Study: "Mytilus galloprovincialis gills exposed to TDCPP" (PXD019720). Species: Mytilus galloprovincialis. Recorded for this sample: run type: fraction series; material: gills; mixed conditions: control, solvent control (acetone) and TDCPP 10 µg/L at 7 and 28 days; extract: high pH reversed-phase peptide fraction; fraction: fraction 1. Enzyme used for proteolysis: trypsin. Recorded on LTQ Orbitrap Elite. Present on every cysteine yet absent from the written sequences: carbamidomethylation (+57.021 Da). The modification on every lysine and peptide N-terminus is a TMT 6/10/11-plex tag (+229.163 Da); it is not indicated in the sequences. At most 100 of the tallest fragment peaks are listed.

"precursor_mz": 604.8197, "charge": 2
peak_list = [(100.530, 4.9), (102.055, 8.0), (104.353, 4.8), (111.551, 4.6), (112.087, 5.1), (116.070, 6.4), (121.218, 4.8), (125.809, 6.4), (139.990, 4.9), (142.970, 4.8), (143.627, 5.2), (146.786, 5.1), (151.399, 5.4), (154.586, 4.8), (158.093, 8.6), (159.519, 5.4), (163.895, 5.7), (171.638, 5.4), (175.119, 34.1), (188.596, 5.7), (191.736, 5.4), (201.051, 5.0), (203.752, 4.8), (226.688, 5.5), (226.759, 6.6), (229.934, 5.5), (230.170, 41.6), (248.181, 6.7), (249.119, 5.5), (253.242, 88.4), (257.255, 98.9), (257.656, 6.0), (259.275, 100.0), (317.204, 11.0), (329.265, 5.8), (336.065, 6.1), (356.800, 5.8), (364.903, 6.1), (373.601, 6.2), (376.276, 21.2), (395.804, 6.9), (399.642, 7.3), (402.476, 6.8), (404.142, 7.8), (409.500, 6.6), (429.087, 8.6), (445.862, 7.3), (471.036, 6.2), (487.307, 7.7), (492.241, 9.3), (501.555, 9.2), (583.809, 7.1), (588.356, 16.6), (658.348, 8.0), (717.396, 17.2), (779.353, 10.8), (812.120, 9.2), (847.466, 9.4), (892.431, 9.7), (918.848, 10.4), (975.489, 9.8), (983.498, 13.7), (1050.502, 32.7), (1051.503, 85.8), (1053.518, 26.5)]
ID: SLGTESTER - fairly high
Mods: only the fixed ones; Theoretical neutral mass: 1207.6247 Da; Mass error: +0.1 ppm; Share of listed intensity explained: 19%; Source protein: Uncharacterized protein (MGAL_10B078246, A0A8B6HCY5); Location: 228-236; Taxon: Mytilus galloprovincialis; Measured neutral mass: 1207.625 Da; Order not fixed by the main ion series: S6-E8
Matched peaks: 175.119 y1; 492.241 y4; 779.353 y7; 892.431 y8; 317.204 b1; 487.307 b3; 588.356 b4; 717.396 b5; 158.093 y1-NH3; 102.055 imm(E); 112.087 imm(R-NH3); 230.170 whole tag